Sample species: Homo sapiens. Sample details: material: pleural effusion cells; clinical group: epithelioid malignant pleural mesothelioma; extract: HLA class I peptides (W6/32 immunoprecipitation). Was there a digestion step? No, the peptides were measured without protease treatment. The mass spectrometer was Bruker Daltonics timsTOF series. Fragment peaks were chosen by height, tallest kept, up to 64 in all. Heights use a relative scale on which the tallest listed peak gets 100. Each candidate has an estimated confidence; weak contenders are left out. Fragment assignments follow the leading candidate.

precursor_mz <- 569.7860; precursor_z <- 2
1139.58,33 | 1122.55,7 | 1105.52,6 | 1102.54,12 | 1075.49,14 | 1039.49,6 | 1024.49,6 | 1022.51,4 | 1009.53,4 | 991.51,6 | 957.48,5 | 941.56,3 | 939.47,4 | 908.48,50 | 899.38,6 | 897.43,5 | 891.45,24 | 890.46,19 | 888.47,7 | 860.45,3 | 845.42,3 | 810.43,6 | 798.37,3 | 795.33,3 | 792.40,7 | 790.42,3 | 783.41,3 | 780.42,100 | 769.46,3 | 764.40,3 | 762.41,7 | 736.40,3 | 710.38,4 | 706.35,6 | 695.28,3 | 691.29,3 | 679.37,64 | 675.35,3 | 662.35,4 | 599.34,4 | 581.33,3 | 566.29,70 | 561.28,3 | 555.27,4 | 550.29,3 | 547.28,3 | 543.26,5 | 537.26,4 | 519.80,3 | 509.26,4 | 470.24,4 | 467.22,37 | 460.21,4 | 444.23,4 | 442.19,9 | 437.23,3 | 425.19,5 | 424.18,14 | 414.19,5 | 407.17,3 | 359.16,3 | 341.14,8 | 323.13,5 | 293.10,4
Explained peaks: 780.42 = y6 | 566.29 = y4 | 679.37 = y5 | 908.48 = y7 | 467.22 = y3 | 891.45 = y7-NH3 | 890.46 = y7-H2O | 442.19 = b4-H2O | 341.14 = b3-H2O | 762.41 = y6-H2O | 991.51 = y8-H2O | 810.43 = b7-H2O | 957.48 = b8 | 1009.53 = y8 | 293.10 = y2-H2O | 939.47 = b8-H2O | 470.24 = b8-H2O 2+ | 555.27 = b5-H2O | 460.21 = b4 | 662.35 = y5-NH3 | 359.16 = b3 | 561.28 = parent-NH3 2+
Suggested sequence: ETQTLVREY (prob. 99%)
Modified residues: none
Precursor mass error: -8.0 ppm
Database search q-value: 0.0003
Protein: Elongation factor 1-gamma (EEF1G, P26641)
Location: 408-416
Order taken from the database: R7-E8